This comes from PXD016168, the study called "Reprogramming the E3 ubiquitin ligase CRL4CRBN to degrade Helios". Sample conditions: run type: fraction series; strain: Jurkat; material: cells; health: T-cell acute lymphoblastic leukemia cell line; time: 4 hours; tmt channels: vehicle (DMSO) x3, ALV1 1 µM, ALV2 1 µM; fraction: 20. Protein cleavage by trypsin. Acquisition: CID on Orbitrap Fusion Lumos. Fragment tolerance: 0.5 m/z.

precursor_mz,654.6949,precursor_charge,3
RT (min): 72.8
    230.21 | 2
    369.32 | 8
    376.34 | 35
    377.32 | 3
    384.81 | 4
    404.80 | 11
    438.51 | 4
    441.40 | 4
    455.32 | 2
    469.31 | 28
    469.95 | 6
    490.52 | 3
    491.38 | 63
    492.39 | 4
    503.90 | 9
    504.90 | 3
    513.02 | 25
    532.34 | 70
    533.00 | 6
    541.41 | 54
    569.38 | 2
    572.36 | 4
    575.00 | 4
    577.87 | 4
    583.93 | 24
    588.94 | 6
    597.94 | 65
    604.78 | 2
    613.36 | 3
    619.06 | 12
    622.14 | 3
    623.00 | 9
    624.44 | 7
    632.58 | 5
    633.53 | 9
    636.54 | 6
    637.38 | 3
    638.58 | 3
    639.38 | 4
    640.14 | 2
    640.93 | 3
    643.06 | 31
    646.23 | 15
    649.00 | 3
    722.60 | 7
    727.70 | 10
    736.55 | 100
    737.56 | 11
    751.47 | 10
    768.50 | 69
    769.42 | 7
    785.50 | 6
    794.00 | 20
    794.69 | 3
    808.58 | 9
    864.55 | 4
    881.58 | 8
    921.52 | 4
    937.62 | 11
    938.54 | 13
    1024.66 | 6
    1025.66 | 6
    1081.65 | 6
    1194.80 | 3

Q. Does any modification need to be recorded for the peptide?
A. Yes. To be listed: a TMT 6/10/11-plex tag on the N-terminus and a TMT 6/10/11-plex tag on K14.

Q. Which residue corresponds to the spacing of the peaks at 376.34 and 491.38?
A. It works out to 115.04, which fits aspartate (D) (residue mass 115.03).

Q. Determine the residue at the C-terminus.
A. Lysine, K.

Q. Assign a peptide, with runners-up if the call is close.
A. [+229.1629]-HASVLAESGINYDK[+229.1629] - 99%

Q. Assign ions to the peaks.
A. b5(2+) = 369.32; y1 = 376.34; y1 M+1 = 377.32; y4(2+) = 384.81; b6(2+) = 404.80; y5(2+) = 441.40; b7(2+) = 469.31; y2 = 491.38; y2 M+1 = 492.39; b8-H2O(2+) = 503.90; b8(2+) = 513.02; b9-H2O(2+) = 532.34; b9(2+) = 541.41; y8(2+) = 577.87; b10-H2O(2+) = 588.94; b10(2+) = 597.94; y9(2+) = 613.36; b4 = 624.44; b12-H2O(2+) = 727.70; b12(2+) = 736.55; y4-NH3 = 751.47; y4 = 768.50; y4 M+1 = 769.42; b13(2+) = 794.00; b6 = 808.58; y5-NH3 = 864.55; y5 = 881.58; y6-NH3 = 921.52; b7 = 937.62; y6 = 938.54; b8 = 1024.66; y7 = 1025.66; b9 = 1081.65; b10 = 1194.80